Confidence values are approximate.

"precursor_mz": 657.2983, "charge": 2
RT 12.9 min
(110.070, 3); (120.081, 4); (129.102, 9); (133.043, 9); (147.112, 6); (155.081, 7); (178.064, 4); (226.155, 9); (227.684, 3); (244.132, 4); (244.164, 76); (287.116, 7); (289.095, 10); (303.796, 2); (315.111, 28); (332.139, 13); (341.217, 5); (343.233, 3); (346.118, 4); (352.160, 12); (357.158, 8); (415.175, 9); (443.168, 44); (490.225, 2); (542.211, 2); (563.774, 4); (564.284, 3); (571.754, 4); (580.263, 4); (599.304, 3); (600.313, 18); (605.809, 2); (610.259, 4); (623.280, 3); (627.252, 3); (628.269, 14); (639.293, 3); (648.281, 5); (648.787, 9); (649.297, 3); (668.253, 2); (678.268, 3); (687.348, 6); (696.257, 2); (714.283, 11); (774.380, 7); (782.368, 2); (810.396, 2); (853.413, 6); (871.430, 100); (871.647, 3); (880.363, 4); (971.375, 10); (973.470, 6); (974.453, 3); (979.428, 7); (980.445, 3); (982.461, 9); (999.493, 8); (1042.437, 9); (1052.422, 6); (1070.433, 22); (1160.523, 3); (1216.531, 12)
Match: PGC(cam)QPSSPC(cam)VPK
How sure: secure
Explained intensity: 80%
Ion assignments: [(147.112, "y(1)"), (244.164, "y(2)"), (343.233, "y(3)"), (600.313, "y(5)"), (687.348, "y(6)"), (774.380, "y(7)"), (871.430, "y(8)"), (999.493, "y(9)"), (580.263, "y(10) 2+"), (1216.531, "y(11)"), (155.081, "b(2)"), (315.111, "b(3)"), (443.168, "b(4)"), (627.252, "b(6)"), (714.283, "b(7)"), (971.375, "b(9)"), (1070.433, "b(10)"), (129.102, "y(1)-H2O"), (226.155, "y(2)-H2O"), (853.413, "y(8)-H2O"), (982.461, "y(9)-NH3"), (571.754, "y(10)-NH3 2+"), (1052.422, "b(10)-H2O"), (287.116, "a(3)"), (415.175, "a(4)"), (1042.437, "a(10)"), (648.787, "precursor-NH3 2+"), (289.095, "int C(cam)Q"), (346.118, "int GC(cam)Q"), (357.158, "int PC(cam)V"), (628.269, "int PSSPC(cam)V"), (133.043, "imm. C(cam)")]

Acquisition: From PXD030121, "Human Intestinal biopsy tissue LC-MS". The sample under study is from Homo sapiens. The sample: material: colon biopsy tissue; clinical group: severe ulcerative colitis; treatment: none (no infliximab history). The proteins were cleaved with trypsin. Instrument = Orbitrap Exploris 480; fragmentation = HCD.